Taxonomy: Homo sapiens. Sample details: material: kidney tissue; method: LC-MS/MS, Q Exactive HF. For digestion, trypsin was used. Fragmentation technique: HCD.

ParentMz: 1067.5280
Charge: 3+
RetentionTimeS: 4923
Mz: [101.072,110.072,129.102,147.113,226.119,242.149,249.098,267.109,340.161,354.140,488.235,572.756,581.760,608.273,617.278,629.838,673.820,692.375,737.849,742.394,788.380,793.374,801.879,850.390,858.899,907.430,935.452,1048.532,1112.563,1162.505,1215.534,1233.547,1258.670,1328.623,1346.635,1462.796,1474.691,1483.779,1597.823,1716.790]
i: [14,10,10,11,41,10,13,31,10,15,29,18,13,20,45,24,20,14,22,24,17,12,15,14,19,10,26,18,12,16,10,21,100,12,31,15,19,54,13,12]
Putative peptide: EHSSLGHADLDALQQNPQPLIFHMEMLK via the M+1 peak [0.90]
Modified residues: none | Calculated mass: 3198.5590 Da | Intensity explained: 90% | Bonds covered: 14 of 27 | Precursor neutral mass: 3199.562 Da (M+1 peak) | Residues the ladder does not order: E1-H2, S4-D11, P19-L20, H23-L27
What each peak is: 101.07 (immonium Q) | 110.07 (immonium H) | 129.10 (y1-H2O) | 147.11 (y1) | 226.12 (internal-PQ) | 242.15 (internal-LQ) | 249.10 (b2-H2O) | 267.11 (b2) | 340.16 (internal-QNP) | 354.14 (b3) | 572.76 (b11-H2O^2) | 581.76 (b11^2) | 608.27 (b12-H2O^2) | 617.28 (b12^2) | 629.84 (y10^2) | 673.82 (b13^2) | 737.85 (b14^2) | 742.39 (y12^2) | 788.38 (y6) | 801.88 (b15^2) | 850.39 (b16-NH3^2) | 858.90 (b16^2) | 907.43 (b17^2) | 935.45 (y7) | 1048.53 (y8) | 1162.51 (b11) | 1215.53 (b12-H2O) | 1233.55 (b12) | 1258.67 (y10) | 1328.62 (b13-H2O) | 1346.64 (b13) | 1474.69 (b14) | 1483.78 (y12) | 1597.82 (y13) | 1716.79 (b16)